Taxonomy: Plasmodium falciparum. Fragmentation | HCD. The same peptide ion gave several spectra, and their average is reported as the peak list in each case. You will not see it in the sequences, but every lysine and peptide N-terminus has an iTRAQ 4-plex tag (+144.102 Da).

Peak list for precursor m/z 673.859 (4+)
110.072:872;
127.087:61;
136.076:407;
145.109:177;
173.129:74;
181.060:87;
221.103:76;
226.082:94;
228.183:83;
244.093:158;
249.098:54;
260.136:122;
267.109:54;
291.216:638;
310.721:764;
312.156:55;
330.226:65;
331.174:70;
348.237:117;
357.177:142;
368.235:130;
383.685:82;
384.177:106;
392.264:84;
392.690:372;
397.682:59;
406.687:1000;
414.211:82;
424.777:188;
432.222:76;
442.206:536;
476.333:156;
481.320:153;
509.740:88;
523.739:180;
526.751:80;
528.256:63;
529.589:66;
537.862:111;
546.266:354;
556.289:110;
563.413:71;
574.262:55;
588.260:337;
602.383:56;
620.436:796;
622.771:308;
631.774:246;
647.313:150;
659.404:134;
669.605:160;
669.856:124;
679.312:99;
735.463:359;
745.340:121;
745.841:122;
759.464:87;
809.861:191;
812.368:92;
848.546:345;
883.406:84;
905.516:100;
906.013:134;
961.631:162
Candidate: DATNEHAYESLNELILDGKK (confidence 99%)
Molecular formula: C109[13C]9H190N29[15N]3O39 | Calculated monoisotopic mass: 2691.4081 Da | Intensity explained: 85% | From protein: Acidic leucine-rich nuclear phosphoprotein 32-related protein (PF14_0257, Q8ILI6) | Residues: 22-41 | Organism: Plasmodium falciparum | Order not fixed by the main ion series: E5-H6
Identified fragments: {"y1": 291.216, "y2": 563.413, "y3": 620.436, "y3++": 310.721, "y4": 735.463, "y4++": 368.235, "y5": 848.546, "y5++": 424.777, "y6": 961.631, "y6++": 481.320, "y7++": 537.862, "y8++": 602.383, "y9++": 659.404, "y11++": 759.464, "y13++": 905.516, "b1": 260.136, "b2": 331.174, "b3": 432.222, "b4": 546.266, "b6": 812.368, "b6++": 406.687, "b7": 883.406, "b7++": 442.206, "b8++": 523.739, "b9++": 588.260, "b10++": 631.774, "b12++": 745.340, "b13++": 809.861, "b3-H2O": 414.211, "b4-H2O": 528.256, "b6-H2O++": 397.682, "b10-H2O++": 622.771, "b11-H2O++": 679.312, "p-NH3++++": 669.605, "NE-H2O internal": 226.082, "NE internal": 244.093, "EH-H2O internal": 249.098, "EH internal": 267.109, "GK internal": 330.226, "LNE internal": 357.177, "imm. H": 110.072, "imm. Y": 136.076, "intact tag": 145.109, "p-NH3++++ isotope": 669.856, "b12++ isotope": 745.841, "y13++ isotope": 906.013}